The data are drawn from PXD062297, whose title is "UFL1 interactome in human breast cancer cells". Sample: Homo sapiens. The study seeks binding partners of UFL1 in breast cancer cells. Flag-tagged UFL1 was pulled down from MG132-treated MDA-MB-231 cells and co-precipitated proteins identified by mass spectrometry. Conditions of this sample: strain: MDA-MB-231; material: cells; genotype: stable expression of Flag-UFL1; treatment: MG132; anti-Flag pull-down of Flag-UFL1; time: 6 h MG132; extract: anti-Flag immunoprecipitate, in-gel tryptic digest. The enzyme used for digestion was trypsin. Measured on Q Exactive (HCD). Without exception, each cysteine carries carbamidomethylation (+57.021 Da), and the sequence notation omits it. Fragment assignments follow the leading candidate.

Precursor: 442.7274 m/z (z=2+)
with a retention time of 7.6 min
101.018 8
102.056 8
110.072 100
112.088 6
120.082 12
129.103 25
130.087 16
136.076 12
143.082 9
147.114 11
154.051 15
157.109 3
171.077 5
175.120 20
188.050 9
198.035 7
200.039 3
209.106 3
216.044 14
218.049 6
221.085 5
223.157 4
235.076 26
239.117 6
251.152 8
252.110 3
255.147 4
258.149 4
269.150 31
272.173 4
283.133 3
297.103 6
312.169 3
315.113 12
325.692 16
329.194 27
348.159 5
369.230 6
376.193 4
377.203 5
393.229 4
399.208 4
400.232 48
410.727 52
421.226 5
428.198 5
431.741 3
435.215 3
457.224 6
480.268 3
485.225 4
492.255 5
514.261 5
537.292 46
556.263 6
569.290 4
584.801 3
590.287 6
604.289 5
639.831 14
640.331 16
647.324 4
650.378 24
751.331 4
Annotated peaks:
m/z 110.072: Imm-H
m/z 112.088: Imm-R-NH3
m/z 157.109: y1-H2O
m/z 171.077: b2-CH4SO
m/z 175.120: y1
m/z 209.106: int HA
m/z 223.157: int LH-CO
m/z 235.076: b2
m/z 251.152: int LH
m/z 269.150: y5++
m/z 312.169: y3-NH3
m/z 325.692: y6++
m/z 329.194: y3
m/z 348.159: b3
m/z 399.208: y7++
m/z 400.232: y4
m/z 410.727: prec-CH4SO++
m/z 457.224: a4
m/z 485.225: b4
m/z 537.292: y5
m/z 556.263: b5
m/z 650.378: y6
Candidates, best first:
- SM(+15.99)LHAPGR, probability 0.98
Chemical formula: C36H61N13O11S
Calculated mass: 883.4334 Da
Matched intensity: 59%
From protein: E3 UFM1-protein ligase 1 (UFL1, O94874)
Location: 700-707
Precursor neutral mass: 883.440 Da
Cleavage: one end was not made by the enzyme
Residues the ladder does not order: P6-G7